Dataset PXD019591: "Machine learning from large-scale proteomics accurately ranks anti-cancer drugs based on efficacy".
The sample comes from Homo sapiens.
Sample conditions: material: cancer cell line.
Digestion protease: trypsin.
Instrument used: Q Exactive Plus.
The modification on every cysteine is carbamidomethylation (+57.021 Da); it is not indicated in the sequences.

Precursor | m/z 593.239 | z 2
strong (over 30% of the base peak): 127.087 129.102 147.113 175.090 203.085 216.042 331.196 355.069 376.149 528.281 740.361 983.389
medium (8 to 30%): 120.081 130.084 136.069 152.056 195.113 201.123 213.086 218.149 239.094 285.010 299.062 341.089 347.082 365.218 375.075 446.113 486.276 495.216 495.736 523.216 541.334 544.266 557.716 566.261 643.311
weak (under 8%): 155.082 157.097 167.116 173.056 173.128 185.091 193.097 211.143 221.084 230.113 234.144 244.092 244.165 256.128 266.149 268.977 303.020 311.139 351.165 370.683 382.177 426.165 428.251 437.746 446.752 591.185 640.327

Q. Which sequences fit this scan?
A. AMY(ph)PDYFAK
Reliability: 99%

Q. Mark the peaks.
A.
740.361  y6
175.090  a2
216.042  immonium Y(ph)
528.281  y4
203.085  b2
129.102  y1-H2O
376.149  int. PDY
983.389  y7
147.113  y1
446.113  b3
347.082  int. MY(ph)-CO
120.081  immonium F
218.149  y2
375.075  int. MY(ph)
365.218  y3
130.084  y1-NH3
213.086  int. PD
643.311  y5
341.089  int. Y(ph)P
523.216  int. PDYF
201.123  y2-NH3
557.716  y8++
311.139  int. YF
185.091  int. PD-CO
426.165  int. DYF
370.683  y6++
382.177  int. YFA
256.128  y4-NH3++

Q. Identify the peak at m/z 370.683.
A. m/z 370.683 is due to y6++, that is, the last 6 residues (PDYFAK), charge 2+.

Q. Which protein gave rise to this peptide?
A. NADH dehydrogenase [ubiquinone] 1 beta subcomplex subunit 9 (NDUFB9, Q9Y6M9), residues 113 to 121.

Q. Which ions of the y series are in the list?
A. y1, y2, y3, y4, y5, y6, y7 and y8.

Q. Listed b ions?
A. b2 and b3.